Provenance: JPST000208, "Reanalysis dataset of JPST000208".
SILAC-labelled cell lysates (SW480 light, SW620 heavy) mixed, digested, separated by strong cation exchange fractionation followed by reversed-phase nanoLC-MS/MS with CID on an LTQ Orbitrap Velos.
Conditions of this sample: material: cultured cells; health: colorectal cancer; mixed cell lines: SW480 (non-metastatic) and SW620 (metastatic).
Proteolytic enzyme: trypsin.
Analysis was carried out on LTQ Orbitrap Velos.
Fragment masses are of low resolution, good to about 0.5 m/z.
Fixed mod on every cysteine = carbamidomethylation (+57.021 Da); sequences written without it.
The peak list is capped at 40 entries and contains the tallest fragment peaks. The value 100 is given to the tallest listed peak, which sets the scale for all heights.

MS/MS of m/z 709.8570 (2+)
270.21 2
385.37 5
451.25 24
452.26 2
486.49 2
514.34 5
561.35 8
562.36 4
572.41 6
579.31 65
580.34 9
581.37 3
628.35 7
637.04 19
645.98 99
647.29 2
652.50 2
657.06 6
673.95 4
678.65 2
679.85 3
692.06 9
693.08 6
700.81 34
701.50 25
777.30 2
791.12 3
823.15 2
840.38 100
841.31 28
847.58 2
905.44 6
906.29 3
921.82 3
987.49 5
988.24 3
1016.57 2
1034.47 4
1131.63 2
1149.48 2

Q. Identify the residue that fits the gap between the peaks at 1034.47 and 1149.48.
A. Observed difference: 115.01. Matching residue: aspartate (D). Residue mass: 115.03.

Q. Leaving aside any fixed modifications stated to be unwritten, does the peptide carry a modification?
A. No modifications to list.

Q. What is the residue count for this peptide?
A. Peptide length = 11 residues.

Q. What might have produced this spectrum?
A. LRDENPDFREK [99%]

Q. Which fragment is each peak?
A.
270.21	b2+
514.34	b4+
561.35	y4-H2O+
579.31	y4+
580.34	y4+ M+1
628.35	b5+
637.04	b10++
700.81	parent-H2O++
840.38	b7+
841.31	b7+ M+1
905.44	y7+
906.29	y7+ M+1
987.49	b8+
1016.57	y8-H2O+
1034.47	y8+
1131.63	y9-H2O+
1149.48	y9+

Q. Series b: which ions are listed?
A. b2, b4, b5, b7, b8 and b10.

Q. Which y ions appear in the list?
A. y4, y7, y8 and y9.